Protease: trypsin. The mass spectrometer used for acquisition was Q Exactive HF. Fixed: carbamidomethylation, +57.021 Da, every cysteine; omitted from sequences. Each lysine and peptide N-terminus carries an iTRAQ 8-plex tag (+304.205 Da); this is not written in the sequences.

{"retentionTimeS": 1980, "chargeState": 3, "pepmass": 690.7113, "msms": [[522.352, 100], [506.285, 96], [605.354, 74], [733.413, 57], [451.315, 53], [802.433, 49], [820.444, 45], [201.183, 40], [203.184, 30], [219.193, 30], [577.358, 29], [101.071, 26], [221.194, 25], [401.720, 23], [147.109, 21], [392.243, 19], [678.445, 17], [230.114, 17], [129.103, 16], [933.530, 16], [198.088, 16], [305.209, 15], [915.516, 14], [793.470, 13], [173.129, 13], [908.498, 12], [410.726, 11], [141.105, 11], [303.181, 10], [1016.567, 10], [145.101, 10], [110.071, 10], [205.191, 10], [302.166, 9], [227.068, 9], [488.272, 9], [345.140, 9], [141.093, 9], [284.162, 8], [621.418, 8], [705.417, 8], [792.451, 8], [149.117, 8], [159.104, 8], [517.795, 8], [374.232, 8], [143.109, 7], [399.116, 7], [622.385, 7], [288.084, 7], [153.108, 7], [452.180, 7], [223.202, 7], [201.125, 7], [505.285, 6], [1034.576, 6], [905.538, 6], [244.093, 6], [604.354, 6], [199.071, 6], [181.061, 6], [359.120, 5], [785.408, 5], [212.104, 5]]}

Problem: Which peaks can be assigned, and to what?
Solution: 101.071 immonium Q; 173.129 internal SL-CO; 201.125 internal SL; 212.104 internal TQ-H2O; 230.114 internal TQ; 244.093 internal QD; 288.084 internal DDG; 345.140 internal TQD; 359.120 internal QDD; 392.243 b1; 451.315 y1; 488.272 b2-H2O; 506.285 b2; 522.352 y2; 577.358 a3; 605.354 b3; 621.418 y3; 678.445 y4; 705.417 a4; 733.413 b4; 792.451 a5; 793.470 y5; 802.433 b5-H2O; 820.444 b5; 905.538 a6; 908.498 y6; 915.516 b6-H2O; 933.530 b6; 1016.567 b7-H2O; 1034.576 b7

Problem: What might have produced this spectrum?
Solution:
#1 SNVQSLTQDDGVAK (confidence 99%)

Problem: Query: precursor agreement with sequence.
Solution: Error -4.5 ppm vs. calculated m/z 690.7144.